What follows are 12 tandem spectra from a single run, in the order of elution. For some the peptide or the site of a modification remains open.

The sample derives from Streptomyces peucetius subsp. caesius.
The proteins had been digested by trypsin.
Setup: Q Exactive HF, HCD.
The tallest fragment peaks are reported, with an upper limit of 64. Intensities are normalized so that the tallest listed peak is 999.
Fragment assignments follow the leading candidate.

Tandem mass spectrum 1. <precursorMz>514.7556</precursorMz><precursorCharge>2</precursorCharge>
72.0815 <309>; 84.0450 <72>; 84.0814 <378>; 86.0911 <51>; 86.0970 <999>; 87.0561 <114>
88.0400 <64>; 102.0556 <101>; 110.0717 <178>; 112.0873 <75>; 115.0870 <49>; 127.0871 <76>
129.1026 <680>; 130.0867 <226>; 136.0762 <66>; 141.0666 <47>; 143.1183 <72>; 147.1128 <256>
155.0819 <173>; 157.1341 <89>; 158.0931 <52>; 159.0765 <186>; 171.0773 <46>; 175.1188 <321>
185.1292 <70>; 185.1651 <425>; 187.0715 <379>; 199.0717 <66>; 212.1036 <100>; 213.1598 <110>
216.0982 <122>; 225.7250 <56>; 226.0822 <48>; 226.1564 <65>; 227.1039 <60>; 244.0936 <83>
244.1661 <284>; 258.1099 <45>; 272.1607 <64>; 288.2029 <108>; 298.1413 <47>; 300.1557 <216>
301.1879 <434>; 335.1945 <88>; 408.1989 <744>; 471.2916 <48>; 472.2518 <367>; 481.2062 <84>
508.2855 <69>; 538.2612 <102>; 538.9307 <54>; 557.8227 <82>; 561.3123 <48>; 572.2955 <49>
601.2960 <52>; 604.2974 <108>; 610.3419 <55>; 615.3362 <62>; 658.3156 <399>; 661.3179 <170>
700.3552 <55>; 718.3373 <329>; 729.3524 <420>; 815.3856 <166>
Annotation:
| m/z | ion |
|---|---|
| 175.1188 | y1 +R |
| 472.2518 | y4 +PAE |
| 658.3156 | y6 +EG |
| 729.3524 | y7 +A |
| 187.0715 | b2 +DA |
| 300.1557 | b3 +L |
| 158.0931 | y1-NH3 |
| 88.0400 | a1 |
| 159.0765 | a2 |
| 272.1607 | a3 |
| 258.1099 | internal AEG |
| 298.1413 | internal PAE |
| 84.0450 | immonium E-H2O |
| 86.0970 | immonium L/I |
| 102.0556 | immonium E |
| 112.0873 | immonium R-NH3 |
Top candidate: DALAEGPAER (prob. 95%)
Order not fixed by the main ion series: D1-A2, E5-G6, P7-E9
Probably mixed in: VLPGGPGDTSK, 2+, precursor 514.28. Ions: y1 147.1128, b2 213.1598, y3 335.1945, y6 604.2974, y7 661.3179, y8 718.3373, y9 815.3856

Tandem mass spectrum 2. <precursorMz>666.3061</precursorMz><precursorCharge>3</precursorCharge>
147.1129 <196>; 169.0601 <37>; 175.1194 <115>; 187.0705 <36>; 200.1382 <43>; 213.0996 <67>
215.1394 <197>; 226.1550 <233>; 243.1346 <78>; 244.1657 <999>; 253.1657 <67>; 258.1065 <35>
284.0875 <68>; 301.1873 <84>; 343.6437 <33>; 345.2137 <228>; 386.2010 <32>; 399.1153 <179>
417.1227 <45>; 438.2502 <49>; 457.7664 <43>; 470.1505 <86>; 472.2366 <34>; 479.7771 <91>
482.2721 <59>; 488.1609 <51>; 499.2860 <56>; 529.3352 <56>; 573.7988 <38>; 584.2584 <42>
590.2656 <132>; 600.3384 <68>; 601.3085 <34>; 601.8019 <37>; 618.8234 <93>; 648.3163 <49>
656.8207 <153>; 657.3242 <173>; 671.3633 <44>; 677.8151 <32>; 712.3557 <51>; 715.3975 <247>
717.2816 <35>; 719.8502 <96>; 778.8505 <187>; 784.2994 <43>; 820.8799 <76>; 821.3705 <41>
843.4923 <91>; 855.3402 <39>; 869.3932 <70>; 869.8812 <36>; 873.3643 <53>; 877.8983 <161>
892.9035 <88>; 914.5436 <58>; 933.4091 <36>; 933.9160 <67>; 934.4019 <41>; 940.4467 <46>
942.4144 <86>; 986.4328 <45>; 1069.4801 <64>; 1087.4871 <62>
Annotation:
| m/z | ion |
|---|---|
| 213.0996 | y2 +HG |
| 343.6437 | y6++ |
| 590.2656 | y16+++ |
| 942.4144 | y17++ +D |
| 892.9035 | b16++ |
| 784.2994 | y7-NH3 |
| 933.4091 | y17-H2O++ |
| 933.9160 | y17-H2O++ M+1 |
Top candidate: IDIRPDTEQGADRDSDHG (prob. 60%)

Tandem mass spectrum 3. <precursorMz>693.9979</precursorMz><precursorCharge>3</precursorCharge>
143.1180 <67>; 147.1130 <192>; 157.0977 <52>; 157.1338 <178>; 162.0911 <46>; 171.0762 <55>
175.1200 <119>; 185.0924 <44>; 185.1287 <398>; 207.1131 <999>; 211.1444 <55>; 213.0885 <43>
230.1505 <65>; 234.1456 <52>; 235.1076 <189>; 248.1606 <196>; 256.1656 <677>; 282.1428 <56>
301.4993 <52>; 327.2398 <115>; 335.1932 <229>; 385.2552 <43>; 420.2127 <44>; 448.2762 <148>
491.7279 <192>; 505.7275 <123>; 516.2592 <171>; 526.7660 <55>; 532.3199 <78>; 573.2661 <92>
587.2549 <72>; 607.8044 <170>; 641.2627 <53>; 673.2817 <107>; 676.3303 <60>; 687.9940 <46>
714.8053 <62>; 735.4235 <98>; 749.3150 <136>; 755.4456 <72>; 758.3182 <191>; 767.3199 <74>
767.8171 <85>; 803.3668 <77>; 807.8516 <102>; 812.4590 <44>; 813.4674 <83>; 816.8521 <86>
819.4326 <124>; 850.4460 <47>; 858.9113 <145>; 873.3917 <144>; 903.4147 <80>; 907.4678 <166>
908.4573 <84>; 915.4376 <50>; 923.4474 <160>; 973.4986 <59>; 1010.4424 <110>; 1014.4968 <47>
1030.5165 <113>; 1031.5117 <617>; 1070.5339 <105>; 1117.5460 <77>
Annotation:
| m/z | ion |
|---|---|
| 147.1130 | y1 +K |
| 248.1606 | y2 +T |
| 335.1932 | y3 +S |
| 448.2762 | y4 +L |
| 735.4235 | y7 +TSV |
| 850.4460 | y8 +D |
| 907.4678 | y9 +G |
| 1070.5339 | y10 +Y |
| 858.9113 | y15++ |
| 923.4474 | y16++ +E |
| 235.1076 | b2 +SF |
| 873.3917 | b7 |
| 1010.4424 | b8 +H |
| 505.7275 | b8++ |
| 587.2549 | b9++ +Y |
| 673.2817 | b11++ +GD |
| 767.3199 | b13++ +TS |
| 816.8521 | b14++ +V |
| 230.1505 | y2-H2O |
| 526.7660 | y10-H2O++ |
| 714.8053 | b12-H2O++ |
| 758.3182 | b13-H2O++ |
| 807.8516 | b14-H2O++ |
| 207.1131 | a2 |
| 687.9940 | p-H2O+++ |
| 767.8171 | b13++ M+1 |
Top candidate: SFESHREHYGDTSVLSTK (prob. 99%)
Order not fixed by the main ion series: S1-F2, S4-E7, T12-S13

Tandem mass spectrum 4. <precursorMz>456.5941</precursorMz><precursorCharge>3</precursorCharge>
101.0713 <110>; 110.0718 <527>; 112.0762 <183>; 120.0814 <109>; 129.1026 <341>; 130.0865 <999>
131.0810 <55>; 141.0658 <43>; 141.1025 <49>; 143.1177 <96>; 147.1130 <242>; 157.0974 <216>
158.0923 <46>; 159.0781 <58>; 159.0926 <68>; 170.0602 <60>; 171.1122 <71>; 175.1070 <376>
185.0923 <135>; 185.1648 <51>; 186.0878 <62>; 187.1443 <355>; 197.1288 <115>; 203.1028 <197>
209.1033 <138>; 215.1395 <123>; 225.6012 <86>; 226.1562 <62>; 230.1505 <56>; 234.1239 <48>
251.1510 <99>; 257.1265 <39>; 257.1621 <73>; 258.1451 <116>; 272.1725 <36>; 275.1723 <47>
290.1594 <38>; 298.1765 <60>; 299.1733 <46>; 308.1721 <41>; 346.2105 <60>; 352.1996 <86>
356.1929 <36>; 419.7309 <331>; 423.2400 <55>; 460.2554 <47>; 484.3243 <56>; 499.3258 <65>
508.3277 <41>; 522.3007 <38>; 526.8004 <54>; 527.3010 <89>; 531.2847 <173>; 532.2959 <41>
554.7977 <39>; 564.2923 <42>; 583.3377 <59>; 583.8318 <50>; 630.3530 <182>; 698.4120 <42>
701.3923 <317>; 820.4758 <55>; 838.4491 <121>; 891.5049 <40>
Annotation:
| m/z | ion |
|---|---|
| 147.1130 | y1 +K |
| 275.1723 | y2 +Q |
| 346.2105 | y3 +A |
| 460.2554 | y4 +N |
| 531.2847 | y5 +A |
| 630.3530 | y6 +V |
| 701.3923 | y7 +A |
| 838.4491 | y8 +H |
| 419.7309 | y8++ |
| 526.8004 | y10++ +TL |
| 583.3377 | y11++ +L |
| 203.1028 | b2 +TT |
| 129.1026 | y1-H2O |
| 130.0865 | y1-NH3 |
| 257.1621 | y2-H2O |
| 258.1451 | y2-NH3 |
| 185.0923 | b2-H2O |
| 298.1765 | b3-H2O |
| 175.1070 | a2 |
| 143.1177 | internal AV-CO |
| 158.0923 | internal AN-CO |
| 171.1122 | internal AV |
| 186.0878 | internal AN |
| 187.1443 | internal TL-CO |
| 197.1288 | internal TL-H2O |
| 209.1033 | internal HA |
| 215.1395 | internal TL |
| 251.1510 | internal LH |
| 257.1265 | internal ANA |
| 308.1721 | internal HAV |
| 352.1996 | internal TLH |
| 356.1929 | internal AVAN |
| 101.0713 | immonium Q |
| 110.0718 | immonium H |
Top candidate: TTLTLHAVANAQK (prob. 99%)
Order not fixed by the main ion series: T4-L5

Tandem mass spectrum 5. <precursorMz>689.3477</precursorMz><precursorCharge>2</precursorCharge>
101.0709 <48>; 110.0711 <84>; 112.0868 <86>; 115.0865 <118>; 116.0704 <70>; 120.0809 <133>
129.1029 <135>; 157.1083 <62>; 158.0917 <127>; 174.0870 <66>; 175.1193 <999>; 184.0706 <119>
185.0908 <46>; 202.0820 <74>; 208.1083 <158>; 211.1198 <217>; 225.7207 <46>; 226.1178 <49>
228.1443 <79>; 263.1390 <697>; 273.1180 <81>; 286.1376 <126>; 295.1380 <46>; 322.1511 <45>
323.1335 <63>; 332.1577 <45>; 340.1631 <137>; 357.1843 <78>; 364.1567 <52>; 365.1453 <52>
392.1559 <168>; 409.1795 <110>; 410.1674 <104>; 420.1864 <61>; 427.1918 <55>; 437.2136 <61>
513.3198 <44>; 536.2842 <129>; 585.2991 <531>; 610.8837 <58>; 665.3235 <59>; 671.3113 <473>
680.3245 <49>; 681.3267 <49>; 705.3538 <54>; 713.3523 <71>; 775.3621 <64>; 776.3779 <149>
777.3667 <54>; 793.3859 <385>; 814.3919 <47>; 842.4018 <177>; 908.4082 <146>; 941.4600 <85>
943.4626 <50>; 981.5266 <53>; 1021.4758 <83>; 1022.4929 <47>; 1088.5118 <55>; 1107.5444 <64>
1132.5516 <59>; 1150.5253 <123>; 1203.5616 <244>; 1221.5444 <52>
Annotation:
| m/z | ion |
|---|---|
| 175.1193 | y1 +R |
| 437.2136 | y3 +FD |
| 536.2842 | y4 +V |
| 665.3235 | y5 +E |
| 793.3859 | y6 +Q |
| 908.4082 | y7 +D |
| 1021.4758 | y8 +I |
| 1150.5253 | y9 +E |
| 228.1443 | b2 +AR |
| 357.1843 | b3 +E |
| 585.2991 | b5 +ID |
| 713.3523 | b6 +Q |
| 842.4018 | b7 +E |
| 941.4600 | b8 +V |
| 1203.5616 | b10 +FD |
| 157.1083 | y1-H2O |
| 158.0917 | y1-NH3 |
| 273.1180 | y2-NH3 |
| 420.1864 | y3-NH3 |
| 775.3621 | y6-H2O |
| 211.1198 | b2-NH3 |
| 340.1631 | b3-NH3 |
| 680.3245 | p-H2O++ |
| 101.0709 | immonium Q |
| 112.0868 | immonium R-NH3 |
| 120.0809 | immonium F |
Top candidate: AREIDQEVFDR (prob. 90%)
Order not fixed by the main ion series: A1-R2, F9-D10

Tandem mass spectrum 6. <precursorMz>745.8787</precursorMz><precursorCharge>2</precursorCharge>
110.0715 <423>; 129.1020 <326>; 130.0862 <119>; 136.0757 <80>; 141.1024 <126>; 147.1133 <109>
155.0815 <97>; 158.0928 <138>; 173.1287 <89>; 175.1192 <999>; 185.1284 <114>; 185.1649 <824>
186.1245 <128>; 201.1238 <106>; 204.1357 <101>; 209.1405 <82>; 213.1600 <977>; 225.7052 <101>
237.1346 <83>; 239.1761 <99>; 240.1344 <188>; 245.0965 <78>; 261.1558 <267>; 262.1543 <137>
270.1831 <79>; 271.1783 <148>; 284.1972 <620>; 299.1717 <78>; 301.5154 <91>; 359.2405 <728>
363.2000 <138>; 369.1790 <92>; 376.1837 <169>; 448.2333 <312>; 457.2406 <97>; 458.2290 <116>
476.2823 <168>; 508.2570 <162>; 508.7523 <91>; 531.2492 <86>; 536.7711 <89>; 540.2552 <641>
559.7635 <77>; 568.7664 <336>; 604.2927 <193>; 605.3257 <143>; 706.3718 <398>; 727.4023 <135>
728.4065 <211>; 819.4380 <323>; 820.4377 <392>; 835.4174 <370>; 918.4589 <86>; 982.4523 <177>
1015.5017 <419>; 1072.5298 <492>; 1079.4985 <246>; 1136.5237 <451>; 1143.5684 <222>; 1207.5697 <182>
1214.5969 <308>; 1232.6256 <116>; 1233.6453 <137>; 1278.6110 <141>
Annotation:
| m/z | ion |
|---|---|
| 175.1192 | y1 +R |
| 262.1543 | y2 +S |
| 363.2000 | y3 +T |
| 476.2823 | y4 +L |
| 605.3257 | y5 +E |
| 706.3718 | y6 +T |
| 835.4174 | y7 +E |
| 982.4523 | y8 +M[Oxidation] |
| 1079.4985 | y9 +P |
| 540.2552 | y9++ |
| 1136.5237 | y10 +G |
| 568.7664 | y10++ |
| 1207.5697 | y11 +A |
| 604.2927 | y11++ |
| 1278.6110 | y12 +A |
| 213.1600 | b2 +VL |
| 284.1972 | b3 +A |
| 158.0928 | y1-NH3 |
| 918.4589 | y8-CH4SO |
| 1015.5017 | y9-CH4SO |
| 508.2570 | y9-CH4SO++ |
| 531.2492 | y9-H2O++ |
| 1072.5298 | y10-CH4SO |
| 536.7711 | y10-CH4SO++ |
| 559.7635 | y10-H2O++ |
| 1143.5684 | y11-CH4SO |
| 1214.5969 | y12-CH4SO |
| 185.1649 | a2 |
| 155.0815 | internal GP |
| 185.1284 | internal LA |
| 245.0965 | internal PM[Oxidation] |
Top candidate: VLAAGPM[Oxidation]ETELTSR (prob. 99%)
Order not fixed by the main ion series: V1-L2

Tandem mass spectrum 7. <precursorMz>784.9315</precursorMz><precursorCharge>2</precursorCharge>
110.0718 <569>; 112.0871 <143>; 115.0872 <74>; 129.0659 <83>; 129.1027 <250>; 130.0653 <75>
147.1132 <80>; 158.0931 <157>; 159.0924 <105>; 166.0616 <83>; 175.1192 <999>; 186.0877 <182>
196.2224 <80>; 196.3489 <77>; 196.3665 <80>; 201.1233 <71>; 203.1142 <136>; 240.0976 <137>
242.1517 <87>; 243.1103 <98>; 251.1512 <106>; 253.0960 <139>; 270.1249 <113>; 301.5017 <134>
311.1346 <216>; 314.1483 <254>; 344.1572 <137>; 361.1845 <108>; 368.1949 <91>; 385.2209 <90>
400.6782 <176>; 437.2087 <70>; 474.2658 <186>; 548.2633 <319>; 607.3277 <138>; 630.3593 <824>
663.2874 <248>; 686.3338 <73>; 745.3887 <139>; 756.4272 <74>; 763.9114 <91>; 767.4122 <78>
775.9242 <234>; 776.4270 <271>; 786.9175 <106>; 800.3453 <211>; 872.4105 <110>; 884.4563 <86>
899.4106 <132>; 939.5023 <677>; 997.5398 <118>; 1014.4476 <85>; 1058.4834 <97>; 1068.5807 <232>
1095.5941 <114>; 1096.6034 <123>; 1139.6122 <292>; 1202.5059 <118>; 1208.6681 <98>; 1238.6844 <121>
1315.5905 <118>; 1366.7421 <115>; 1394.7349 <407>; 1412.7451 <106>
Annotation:
| m/z | ion |
|---|---|
| 175.1192 | y1 +R |
| 361.1845 | y3 +GE |
| 474.2658 | y4 +I |
| 630.3593 | y6 +GV |
| 745.3887 | y7 +D |
| 129.0659 | b2 +AG |
| 186.0877 | b3 +G |
| 314.1483 | b4 +Q |
| 939.5023 | b10 |
| 1095.5941 | b12 +GV |
| 1208.6681 | b13 +I |
| 1394.7349 | b15 +GE |
| 344.1572 | y3-NH3 |
| 884.4563 | y8-NH3 |
| 997.5398 | y9-NH3 |
| 1068.5807 | y10-NH3 |
| 1139.6122 | y11-NH3 |
| 1238.6844 | y12-NH3 |
| 1366.7421 | y13-NH3 |
| 158.0931 | a3 |
| 775.9242 | p-H2O++ |
| 776.4270 | p-NH3++ |
| 242.1517 | internal VAA |
| 243.1103 | internal GGQ |
| 385.2209 | internal LRD |
| 112.0871 | immonium R-NH3 |
| 1096.6034 | b12 M+1 |
Top candidate: AGGQVAALRDGVIGER (prob. 99%)
Order not fixed by the main ion series: A1-G2, V5-R9, G11-V12, G14-E15

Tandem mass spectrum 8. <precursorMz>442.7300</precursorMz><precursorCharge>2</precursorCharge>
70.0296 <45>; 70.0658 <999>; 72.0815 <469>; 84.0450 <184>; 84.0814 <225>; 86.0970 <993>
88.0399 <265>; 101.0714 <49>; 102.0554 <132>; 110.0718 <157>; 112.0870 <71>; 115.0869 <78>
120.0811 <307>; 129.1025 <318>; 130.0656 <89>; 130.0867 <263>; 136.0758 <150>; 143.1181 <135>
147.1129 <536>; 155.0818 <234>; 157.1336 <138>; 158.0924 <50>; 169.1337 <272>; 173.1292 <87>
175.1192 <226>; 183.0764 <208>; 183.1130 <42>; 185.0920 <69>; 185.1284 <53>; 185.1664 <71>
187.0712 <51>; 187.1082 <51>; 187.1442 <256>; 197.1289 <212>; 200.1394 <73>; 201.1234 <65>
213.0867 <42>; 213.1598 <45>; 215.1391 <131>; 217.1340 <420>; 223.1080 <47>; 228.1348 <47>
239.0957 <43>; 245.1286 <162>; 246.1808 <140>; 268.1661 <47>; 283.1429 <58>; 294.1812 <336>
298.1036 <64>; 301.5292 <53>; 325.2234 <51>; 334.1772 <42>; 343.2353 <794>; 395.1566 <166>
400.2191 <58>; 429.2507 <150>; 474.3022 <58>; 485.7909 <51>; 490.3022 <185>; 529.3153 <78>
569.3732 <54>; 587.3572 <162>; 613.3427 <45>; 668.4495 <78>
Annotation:
| m/z | ion |
|---|---|
| 147.1129 | y1 +K |
| 246.1808 | y2 +V |
| 343.2353 | y3 +P |
| 490.3022 | y4 +F |
| 587.3572 | y5 +P |
| 294.1812 | y5++ |
| 183.0764 | b2 +[Gln->pyro-Glu]-QA |
| 298.1036 | b3 +D |
| 395.1566 | b4 +P |
| 129.1025 | y1-H2O |
| 130.0867 | y1-NH3 |
| 325.2234 | y3-H2O |
| 84.0450 | a1 |
| 155.0818 | a2 |
| 169.1337 | internal PV-CO |
| 185.0920 | internal DP-CO |
| 187.0712 | internal AD |
| 197.1289 | internal PV |
| 213.0867 | internal DP |
| 217.1340 | internal PF-CO |
| 245.1286 | internal PF |
| 70.0658 | immonium P |
| 72.0815 | immonium V |
| 84.0814 | immonium K-NH3 |
| 88.0399 | immonium D |
| 101.0714 | immonium Q |
| 120.0811 | immonium F |
Top candidate: [Gln->pyro-Glu]-QADPFPVK (prob. 99%)
Order not fixed by the main ion series: Q1-A2

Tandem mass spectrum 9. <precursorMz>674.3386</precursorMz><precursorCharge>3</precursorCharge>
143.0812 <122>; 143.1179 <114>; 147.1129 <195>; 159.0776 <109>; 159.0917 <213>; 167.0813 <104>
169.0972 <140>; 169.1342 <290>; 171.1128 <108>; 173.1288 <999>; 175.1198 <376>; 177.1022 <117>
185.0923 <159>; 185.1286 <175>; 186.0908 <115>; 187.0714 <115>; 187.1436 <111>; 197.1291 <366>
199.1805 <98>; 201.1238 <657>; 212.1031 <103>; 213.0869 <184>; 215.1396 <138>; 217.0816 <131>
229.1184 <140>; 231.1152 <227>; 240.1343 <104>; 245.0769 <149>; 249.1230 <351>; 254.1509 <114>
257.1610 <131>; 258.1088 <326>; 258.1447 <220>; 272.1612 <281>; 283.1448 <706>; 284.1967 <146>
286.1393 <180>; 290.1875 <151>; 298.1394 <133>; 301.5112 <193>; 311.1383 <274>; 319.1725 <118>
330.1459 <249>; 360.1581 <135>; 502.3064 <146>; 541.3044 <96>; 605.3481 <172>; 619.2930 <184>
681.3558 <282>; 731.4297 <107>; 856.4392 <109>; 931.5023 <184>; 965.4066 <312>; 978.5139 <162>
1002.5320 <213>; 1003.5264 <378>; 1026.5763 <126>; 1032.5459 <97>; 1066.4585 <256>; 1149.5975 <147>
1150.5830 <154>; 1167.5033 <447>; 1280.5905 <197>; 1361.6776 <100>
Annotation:
| m/z | ion |
|---|---|
| 175.1198 | y1 +R |
| 319.1725 | y3 +GS |
| 619.2930 | y5 +YH |
| 965.4066 | y9 |
| 1066.4585 | y10 +T |
| 1167.5033 | y11 +T |
| 1280.5905 | y12 +L |
| 201.1238 | b2 +SL |
| 272.1612 | b3 +A |
| 254.1509 | b3-H2O |
| 173.1288 | a2 |
| 258.1088 | internal AAD |
| 284.1967 | internal LGL |
| 286.1393 | internal DLG |
Top candidate: SLAADLGLLTTGSSDYHGSR (prob. 90%)
Order not fixed by the main ion series: S1-L2, A4-L8, G12-D15, Y16-H17, G18-S19

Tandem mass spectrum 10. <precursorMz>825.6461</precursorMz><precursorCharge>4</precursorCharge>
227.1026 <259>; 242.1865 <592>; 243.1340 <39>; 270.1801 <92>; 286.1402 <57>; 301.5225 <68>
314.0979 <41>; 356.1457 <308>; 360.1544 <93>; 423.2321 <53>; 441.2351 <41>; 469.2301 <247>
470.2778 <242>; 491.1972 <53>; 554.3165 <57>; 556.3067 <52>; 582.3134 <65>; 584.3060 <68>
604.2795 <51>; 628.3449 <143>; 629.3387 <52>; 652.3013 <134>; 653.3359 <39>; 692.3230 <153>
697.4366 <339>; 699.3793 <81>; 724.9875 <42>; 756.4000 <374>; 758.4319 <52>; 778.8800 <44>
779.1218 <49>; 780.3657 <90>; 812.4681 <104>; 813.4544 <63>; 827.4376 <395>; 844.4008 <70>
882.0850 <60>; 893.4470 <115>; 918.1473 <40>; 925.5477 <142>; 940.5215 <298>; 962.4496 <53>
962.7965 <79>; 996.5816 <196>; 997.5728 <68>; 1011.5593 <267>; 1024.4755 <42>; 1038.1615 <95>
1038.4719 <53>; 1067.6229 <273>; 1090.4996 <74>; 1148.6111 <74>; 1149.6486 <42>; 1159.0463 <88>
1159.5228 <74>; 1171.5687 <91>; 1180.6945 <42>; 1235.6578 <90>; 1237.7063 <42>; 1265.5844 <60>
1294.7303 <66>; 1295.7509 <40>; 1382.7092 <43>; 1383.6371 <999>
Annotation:
| m/z | ion |
|---|---|
| 470.2778 | y4 |
| 628.3449 | y6 +GT |
| 699.3793 | y7 +A |
| 756.4000 | y8 +G |
| 827.4376 | y9 +A |
| 940.5215 | y10 +L |
| 1011.5593 | y11 +A |
| 1148.6111 | y12 +H |
| 1235.6578 | y13 +S |
| 1382.7092 | y14 +F |
| 1090.4996 | y21++ |
| 1159.0463 | y22++ +H |
| 1265.5844 | y25++ +AAA |
| 962.4496 | y28+++ +ELI |
| 286.1402 | b3 +TSP |
| 1038.4719 | y20-NH3++ |
| 356.1457 | internal PEE |
| 469.2301 | internal PEEL |
| 582.3134 | internal PEELI |
Top candidate: TSPEELIAAAHSSC[Carbamidomethyl]FNMAFSHALAGAGTPPTR (prob. 90%)
Order not fixed by the main ion series: T1-P3, E5-I7, S12-A18, G27-T28, P29-R32

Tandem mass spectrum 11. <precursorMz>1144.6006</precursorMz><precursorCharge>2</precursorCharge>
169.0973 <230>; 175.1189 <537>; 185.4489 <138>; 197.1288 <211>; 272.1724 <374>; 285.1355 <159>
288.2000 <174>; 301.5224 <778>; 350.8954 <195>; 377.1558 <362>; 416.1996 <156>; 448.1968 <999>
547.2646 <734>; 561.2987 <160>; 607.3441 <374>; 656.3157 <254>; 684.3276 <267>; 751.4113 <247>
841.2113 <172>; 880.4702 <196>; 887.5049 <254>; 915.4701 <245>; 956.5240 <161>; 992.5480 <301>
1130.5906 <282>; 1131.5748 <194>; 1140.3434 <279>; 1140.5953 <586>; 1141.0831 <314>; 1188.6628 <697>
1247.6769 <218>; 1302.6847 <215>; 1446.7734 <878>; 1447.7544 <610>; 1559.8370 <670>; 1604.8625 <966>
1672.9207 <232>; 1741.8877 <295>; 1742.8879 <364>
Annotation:
| m/z | ion |
|---|---|
| 175.1189 | y1 +R |
| 288.2000 | y2 +I |
| 751.4113 | y6 |
| 992.5480 | y8 +LQ |
| 1188.6628 | y10 +PV |
| 1302.6847 | y11 +N |
| 1446.7734 | y13 +GS |
| 1559.8370 | y14 +L |
| 1672.9207 | y15 +L |
Top candidate: VTGNDELLGSNPVLQQTFSIR (prob. 90%)
Order not fixed by the main ion series: V1-E6, G9-S10, P12-V13, L14-Q15, Q16-S19

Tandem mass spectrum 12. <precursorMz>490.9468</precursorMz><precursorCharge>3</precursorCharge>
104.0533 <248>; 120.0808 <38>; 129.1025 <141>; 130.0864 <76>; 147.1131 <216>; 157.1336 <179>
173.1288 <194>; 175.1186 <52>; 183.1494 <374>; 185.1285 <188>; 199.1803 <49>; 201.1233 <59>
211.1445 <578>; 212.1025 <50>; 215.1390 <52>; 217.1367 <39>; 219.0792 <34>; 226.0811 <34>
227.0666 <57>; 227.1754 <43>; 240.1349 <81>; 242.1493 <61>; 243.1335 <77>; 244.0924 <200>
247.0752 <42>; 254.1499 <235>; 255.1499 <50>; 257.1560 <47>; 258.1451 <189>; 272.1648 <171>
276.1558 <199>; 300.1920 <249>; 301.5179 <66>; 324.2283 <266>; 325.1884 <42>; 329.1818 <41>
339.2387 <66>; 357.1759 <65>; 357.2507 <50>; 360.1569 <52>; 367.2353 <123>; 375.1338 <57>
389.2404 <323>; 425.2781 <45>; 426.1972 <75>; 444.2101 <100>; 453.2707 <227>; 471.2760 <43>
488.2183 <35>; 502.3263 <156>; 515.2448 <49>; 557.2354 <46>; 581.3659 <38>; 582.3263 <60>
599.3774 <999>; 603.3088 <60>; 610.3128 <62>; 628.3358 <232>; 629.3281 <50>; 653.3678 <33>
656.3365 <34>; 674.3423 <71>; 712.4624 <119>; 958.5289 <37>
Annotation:
| m/z | ion |
|---|---|
| 147.1131 | y1 +K |
| 276.1558 | y2 +E |
| 389.2404 | y3 +L |
| 502.3263 | y4 +L |
| 599.3774 | y5 +P |
| 300.1920 | y5++ |
| 712.4624 | y6 +L |
| 958.5289 | y8 +DM |
| 185.1285 | b2 +IA |
| 628.3358 | b6 |
| 129.1025 | y1-H2O |
| 130.0864 | y1-NH3 |
| 258.1451 | y2-H2O |
| 581.3659 | y5-H2O |
| 254.1499 | b3-H2O |
| 367.2353 | b4-H2O |
| 157.1336 | a2 |
| 173.1288 | internal SI-CO |
| 183.1494 | internal LP-CO |
| 199.1803 | internal LL-CO |
| 201.1233 | internal SI |
| 211.1445 | internal LP |
| 215.1390 | internal LE-CO |
| 219.0792 | internal DM-CO |
| 227.1754 | internal LL |
| 242.1493 | internal IQ |
| 243.1335 | internal LE |
| 244.0924 | internal QD |
| 247.0752 | internal DM |
| 324.2283 | internal LPL |
| 329.1818 | internal SIQ |
| 357.1759 | internal IQD |
| 360.1569 | internal DML |
| 375.1338 | internal QDM |
| 444.2101 | internal SIQD |
| 453.2707 | internal PLLE |
| 488.2183 | internal IQDM |
| 104.0533 | immonium M |
Top candidate: IASIQDMLPLLEK (prob. 99%)
Order not fixed by the main ion series: I1-A2, S3-Q5